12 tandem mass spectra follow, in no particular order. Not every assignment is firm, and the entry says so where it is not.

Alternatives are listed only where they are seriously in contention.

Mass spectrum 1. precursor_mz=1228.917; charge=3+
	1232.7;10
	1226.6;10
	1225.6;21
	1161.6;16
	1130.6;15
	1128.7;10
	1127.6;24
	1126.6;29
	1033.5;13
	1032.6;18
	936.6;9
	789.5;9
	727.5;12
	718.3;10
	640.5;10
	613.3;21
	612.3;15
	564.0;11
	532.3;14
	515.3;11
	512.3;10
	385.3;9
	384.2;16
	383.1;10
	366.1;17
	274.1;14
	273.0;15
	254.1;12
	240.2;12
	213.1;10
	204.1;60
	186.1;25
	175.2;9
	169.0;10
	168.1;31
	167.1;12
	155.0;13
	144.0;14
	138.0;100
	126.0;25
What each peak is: no ion series assigned
Top hit: unidentified

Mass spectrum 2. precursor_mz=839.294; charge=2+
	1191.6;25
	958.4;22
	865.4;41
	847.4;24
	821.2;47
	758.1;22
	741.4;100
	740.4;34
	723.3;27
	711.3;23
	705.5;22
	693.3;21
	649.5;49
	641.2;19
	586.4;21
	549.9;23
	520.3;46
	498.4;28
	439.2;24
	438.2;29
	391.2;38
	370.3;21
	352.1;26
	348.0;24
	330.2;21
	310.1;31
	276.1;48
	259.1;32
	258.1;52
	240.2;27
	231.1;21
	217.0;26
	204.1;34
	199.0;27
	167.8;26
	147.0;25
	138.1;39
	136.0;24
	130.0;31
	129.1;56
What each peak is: no ion series assigned
Top hit: unassigned

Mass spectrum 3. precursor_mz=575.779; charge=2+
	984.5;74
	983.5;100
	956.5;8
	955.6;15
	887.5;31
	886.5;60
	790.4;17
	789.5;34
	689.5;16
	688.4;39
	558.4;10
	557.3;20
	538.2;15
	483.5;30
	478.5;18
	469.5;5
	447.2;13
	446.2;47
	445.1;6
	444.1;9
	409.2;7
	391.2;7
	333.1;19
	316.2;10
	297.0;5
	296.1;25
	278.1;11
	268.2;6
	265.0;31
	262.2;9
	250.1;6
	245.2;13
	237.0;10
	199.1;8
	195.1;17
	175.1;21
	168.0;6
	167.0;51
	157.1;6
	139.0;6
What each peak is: no ion series assigned
Top hit: not identified

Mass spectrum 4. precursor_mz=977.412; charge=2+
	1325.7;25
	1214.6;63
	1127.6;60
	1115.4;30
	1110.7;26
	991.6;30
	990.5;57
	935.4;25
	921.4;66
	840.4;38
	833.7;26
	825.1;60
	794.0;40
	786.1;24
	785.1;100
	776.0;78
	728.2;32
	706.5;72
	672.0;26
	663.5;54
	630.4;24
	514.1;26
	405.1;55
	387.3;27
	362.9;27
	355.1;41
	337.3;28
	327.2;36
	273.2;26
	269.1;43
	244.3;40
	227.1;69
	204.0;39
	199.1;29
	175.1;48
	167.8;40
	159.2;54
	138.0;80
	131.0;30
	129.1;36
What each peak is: [(175.1, "y1 +R"), (405.1, "y3 +TE"), (706.5, "y6 +STL"), (921.4, "y8 +NT"), (833.7, "y14^2"), (159.2, "b2 +SA"), (514.1, "b5 +EPE"), (387.3, "y3-H2O"), (990.5, "y9-H3PO4"), (1127.6, "y10-H3PO4"), (1214.6, "y11-H3PO4"), (672.0, "y12-H3PO4^2"), (935.4, "b9-H3PO4"), (131.0, "a2"), (785.1, "y14-H3PO4^2 or y13^2"), (991.6, "y9-H3PO4 isotope")]
Top hit: SAEPEQSHS[Phospho]NTSTLTER
Assignment confidence: leaning
Runners-up: SAEPEQS[Phospho]HSNTSTLTER (doubtful); SAEPEQSHSNT[Phospho]STLTER (doubtful)
The fragments leave the site open.

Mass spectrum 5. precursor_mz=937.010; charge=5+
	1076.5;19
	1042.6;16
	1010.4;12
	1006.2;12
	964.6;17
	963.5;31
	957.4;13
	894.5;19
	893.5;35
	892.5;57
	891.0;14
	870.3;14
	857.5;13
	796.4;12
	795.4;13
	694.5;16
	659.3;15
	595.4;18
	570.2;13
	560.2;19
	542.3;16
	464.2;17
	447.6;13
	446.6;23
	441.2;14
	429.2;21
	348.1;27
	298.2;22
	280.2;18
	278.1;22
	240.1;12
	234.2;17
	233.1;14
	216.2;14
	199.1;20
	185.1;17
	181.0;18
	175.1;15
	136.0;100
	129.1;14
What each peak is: no ion series assigned
Top hit: unknown

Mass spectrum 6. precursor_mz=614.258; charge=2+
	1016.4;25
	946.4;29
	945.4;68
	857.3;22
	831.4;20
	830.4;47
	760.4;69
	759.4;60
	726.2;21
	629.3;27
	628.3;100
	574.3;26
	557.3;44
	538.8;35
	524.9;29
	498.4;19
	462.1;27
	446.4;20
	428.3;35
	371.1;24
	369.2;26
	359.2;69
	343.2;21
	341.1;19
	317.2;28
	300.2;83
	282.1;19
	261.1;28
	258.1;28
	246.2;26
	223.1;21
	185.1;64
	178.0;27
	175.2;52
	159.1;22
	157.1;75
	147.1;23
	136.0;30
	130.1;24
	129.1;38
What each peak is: [(175.2, "y1 +R"), (359.2, "y3 +PS"), (726.2, "y6 +AES[Phospho]"), (857.3, "y7 +M"), (185.1, "b2 +LA"), (300.2, "b3 +D"), (371.1, "b4 +A"), (341.1, "y3-H2O"), (428.3, "y4-H3PO4"), (557.3, "y5-H3PO4"), (628.3, "y6-H3PO4"), (759.4, "y7-H3PO4"), (830.4, "y8-H3PO4"), (945.4, "y9-H3PO4"), (1016.4, "y10-H3PO4"), (282.1, "b3-H2O"), (157.1, "a2"), (343.2, "a4"), (629.3, "y6-H3PO4 isotope"), (831.4, "y8-H3PO4 isotope"), (946.4, "y9-H3PO4 isotope")]
Top hit: LADAMAES[Phospho]PSR
Assignment confidence: confident

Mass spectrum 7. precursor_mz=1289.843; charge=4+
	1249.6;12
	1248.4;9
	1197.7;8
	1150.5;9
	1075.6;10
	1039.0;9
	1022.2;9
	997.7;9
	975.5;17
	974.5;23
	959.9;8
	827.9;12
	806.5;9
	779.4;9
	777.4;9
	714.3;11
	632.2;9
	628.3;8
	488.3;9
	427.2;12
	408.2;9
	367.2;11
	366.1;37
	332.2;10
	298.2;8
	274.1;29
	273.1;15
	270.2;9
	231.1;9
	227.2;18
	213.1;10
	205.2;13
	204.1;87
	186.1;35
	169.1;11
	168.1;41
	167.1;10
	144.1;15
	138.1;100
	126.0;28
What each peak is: no ion series assigned
Top hit: unidentified

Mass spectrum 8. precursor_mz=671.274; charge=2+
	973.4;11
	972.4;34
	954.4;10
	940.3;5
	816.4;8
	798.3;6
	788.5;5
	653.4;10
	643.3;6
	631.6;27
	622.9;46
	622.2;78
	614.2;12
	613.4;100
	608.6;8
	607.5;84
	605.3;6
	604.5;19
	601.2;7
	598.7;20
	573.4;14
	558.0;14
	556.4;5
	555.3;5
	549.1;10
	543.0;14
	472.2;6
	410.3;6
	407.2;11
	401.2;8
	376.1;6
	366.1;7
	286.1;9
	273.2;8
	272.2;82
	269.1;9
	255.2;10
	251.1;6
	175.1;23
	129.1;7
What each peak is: [(175.1, "y1 +R"), (272.2, "y2 +P"), (613.4, "y5 +SSS[Phospho]"), (286.1, "b2 +ER"), (401.2, "b3 +D"), (472.2, "b4 +A"), (601.2, "b5 +E"), (816.4, "b7 +QS"), (255.2, "y2-NH3"), (643.3, "y6-H3PO4"), (558.0, "y10-H3PO4^2"), (269.1, "b2-NH3"), (798.3, "b7-H2O"), (972.4, "b9-H3PO4"), (622.2, "p-H3PO4^2"), (973.4, "b9-H3PO4 isotope")]
Top hit: ERDAEQSSS[Phospho]PR
Assignment confidence: fairly confident

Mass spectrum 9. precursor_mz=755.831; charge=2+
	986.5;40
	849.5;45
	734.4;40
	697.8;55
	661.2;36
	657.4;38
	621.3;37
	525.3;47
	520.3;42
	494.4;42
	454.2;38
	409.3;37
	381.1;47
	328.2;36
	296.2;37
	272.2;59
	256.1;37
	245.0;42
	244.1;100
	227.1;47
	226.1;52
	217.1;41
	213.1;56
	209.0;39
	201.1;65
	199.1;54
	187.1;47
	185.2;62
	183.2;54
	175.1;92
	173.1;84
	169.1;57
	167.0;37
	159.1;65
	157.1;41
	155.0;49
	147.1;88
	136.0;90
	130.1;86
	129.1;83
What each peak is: [(175.1, "y1 +R"), (409.3, "y3 +FS"), (157.1, "y1-H2O"), (621.3, "y5-H3PO4"), (734.4, "y6-H3PO4"), (849.5, "y7-H3PO4"), (986.5, "y8-H3PO4"), (209.0, "b2-H2O"), (296.2, "b3-H2O"), (199.1, "a2")]
Top hit: EPSLHDLT[Phospho]EFSR
Assignment confidence: tentative
Runners-up: EPSLHDLTEFS[Phospho]R (tentative)
The fragments leave the site open.

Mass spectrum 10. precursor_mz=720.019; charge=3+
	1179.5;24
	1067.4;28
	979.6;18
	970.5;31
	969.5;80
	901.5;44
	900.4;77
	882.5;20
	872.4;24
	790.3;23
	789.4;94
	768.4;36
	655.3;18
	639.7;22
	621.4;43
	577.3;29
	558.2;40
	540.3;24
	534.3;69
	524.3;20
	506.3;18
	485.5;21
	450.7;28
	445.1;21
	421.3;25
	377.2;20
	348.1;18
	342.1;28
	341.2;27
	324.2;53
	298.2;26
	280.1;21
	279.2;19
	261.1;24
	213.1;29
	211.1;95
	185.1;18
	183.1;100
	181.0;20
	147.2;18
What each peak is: [(147.2, "y1 +K"), (377.2, "y3 +TE"), (506.3, "y4 +E"), (577.3, "y5 +A"), (789.4, "y7 +PD"), (1067.4, "y9 +PT[Phospho]"), (534.3, "y9^2"), (639.7, "y11^2 +PL"), (261.1, "b2 +ME"), (348.1, "b3 +S"), (445.1, "b4 +P"), (558.2, "b5 +I"), (655.3, "b6 +P"), (768.4, "b7 +I"), (872.4, "y8-H3PO4"), (485.5, "y9-H3PO4^2"), (1179.5, "y11-H3PO4"), (900.4, "y17-H3PO4^2"), (540.3, "b5-H2O"), (882.5, "b16-H2O^2"), (790.3, "y7 isotope")]
Top hit: MESPIPILPLPT[Phospho]PDAETEK
Assignment confidence: confident

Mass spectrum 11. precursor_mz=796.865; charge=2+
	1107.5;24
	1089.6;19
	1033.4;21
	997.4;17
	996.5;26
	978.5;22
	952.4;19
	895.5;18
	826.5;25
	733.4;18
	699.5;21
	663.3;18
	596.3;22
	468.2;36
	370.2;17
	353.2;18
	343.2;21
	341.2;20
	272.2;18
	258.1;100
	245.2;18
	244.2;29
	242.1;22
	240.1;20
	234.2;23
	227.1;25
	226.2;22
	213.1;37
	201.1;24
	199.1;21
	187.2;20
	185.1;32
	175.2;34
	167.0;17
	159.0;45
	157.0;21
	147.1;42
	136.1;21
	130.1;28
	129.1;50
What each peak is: [(147.1, "y1 +K"), (234.2, "y2 +S"), (468.2, "y4 +SF"), (596.3, "y5 +Q"), (826.5, "y7 +TE"), (159.0, "b2 +TG"), (258.1, "b3 +V"), (997.4, "b9"), (129.1, "y1-H2O"), (895.5, "y8-H3PO4"), (996.5, "y9-H3PO4"), (240.1, "b3-H2O"), (353.2, "b4-H2O"), (1107.5, "b10-H2O"), (343.2, "a4")]
Top hit: TGVIQTS[Phospho]TEQSFSK
Assignment confidence: tentative
Runners-up: TGVIQT[Phospho]STEQSFSK (doubtful); TGVIQTST[Phospho]EQSFSK (doubtful)
The fragments leave the site open.

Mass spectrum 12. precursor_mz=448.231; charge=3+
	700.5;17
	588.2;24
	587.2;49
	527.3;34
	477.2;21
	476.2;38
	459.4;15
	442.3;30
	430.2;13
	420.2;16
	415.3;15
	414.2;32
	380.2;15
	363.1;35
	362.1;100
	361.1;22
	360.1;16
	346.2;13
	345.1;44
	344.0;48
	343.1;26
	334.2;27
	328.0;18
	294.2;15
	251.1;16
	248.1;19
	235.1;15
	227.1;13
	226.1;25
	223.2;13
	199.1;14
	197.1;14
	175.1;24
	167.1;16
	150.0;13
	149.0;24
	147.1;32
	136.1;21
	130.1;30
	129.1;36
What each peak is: [(147.1, "y1 +K"), (248.1, "y2 +T"), (380.2, "b3 +ELH"), (129.1, "y1-H2O"), (328.0, "y3-NH3"), (414.2, "y4-H3PO4"), (294.2, "b5-H2O^2"), (442.3, "p-H2O^3")]
Top hit: ELHPQLLS[Phospho]PTK
Assignment confidence: confident

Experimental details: This one is from Mus musculus. The instrument in this experiment was Orbitrap Fusion Lumos. Low-resolution MS/MS; allow 0.5 m/z on fragment masses.